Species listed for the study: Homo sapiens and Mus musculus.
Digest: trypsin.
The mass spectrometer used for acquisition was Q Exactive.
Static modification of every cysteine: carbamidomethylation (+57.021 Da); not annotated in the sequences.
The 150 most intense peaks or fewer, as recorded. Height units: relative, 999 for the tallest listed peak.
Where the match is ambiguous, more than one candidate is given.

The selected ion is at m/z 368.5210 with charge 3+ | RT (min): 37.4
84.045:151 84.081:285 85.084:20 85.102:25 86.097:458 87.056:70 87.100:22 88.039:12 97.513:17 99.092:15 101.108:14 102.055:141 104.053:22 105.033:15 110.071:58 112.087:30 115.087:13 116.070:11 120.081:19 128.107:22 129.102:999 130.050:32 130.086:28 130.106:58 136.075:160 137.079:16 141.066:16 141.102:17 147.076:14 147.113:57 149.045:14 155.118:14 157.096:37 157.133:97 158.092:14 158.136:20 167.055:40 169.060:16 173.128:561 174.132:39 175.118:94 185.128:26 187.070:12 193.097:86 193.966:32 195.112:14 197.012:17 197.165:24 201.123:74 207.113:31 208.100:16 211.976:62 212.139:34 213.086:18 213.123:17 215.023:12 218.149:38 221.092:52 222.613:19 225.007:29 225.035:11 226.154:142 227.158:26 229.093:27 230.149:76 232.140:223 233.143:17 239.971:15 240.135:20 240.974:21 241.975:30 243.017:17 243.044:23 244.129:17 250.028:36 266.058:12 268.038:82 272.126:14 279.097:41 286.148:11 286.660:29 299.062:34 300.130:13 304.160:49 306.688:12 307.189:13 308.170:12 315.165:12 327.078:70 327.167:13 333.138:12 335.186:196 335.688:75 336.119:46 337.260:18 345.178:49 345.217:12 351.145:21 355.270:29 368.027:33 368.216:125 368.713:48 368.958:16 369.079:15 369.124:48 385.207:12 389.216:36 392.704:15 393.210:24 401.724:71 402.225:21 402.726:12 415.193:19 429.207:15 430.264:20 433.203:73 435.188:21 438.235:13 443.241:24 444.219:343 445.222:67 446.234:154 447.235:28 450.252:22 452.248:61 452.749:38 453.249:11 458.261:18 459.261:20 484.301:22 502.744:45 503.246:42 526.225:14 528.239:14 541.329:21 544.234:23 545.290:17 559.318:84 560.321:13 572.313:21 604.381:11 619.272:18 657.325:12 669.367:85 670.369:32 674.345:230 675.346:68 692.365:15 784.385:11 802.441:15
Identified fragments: y1 (175.118) | y2 (232.140) | y4 (444.219) | y4^2+ (222.613) | y5 (572.313) | y5^2+ (286.660) | y6 (669.367) | y6^2+ (335.186) | y7 (784.385) | y7^2+ (392.704) | y9^2+ (502.744) | b2 (157.096) | b4 (435.188) | y1-NH3 (158.092) | a2 (129.102) | internal GYD (336.119) | internal DPKP (438.235) | Imm-K-NH3 (84.081) | Imm-D (88.039) | Imm-K (101.108) | Imm-R-NH3 (112.087) | Imm-Y (136.075) | Imm-K-NH3 isotope (85.084) | a2 isotope (130.106) | Imm-Y isotope (137.079) | y2 isotope (233.143) | y6^2+ isotope (335.688) | y4 isotope (445.222) | y9^2+ isotope (503.246) | y6 isotope (670.369)
Proposed peptide: VGYDPKPDGR
Posterior probability: 99%
Modifications: none
Error: +0.4 ppm
Matched intensity: 37%
Backbone bonds with an ion: 8 of 9
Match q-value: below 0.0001
Precursor neutral mass: 1102.541 Da
Residues the ladder does not order: P7-D8
Apparently also in the isolation window: SLTKDLGGNAK [z=3] - y1 (147.113) | b2 (201.123) | y2 (218.149) | y4 (389.216) | b4 (430.264) | y5 (446.234) | b5 (545.290) | y6 (559.318) | y7 (674.345) | y8 (802.441)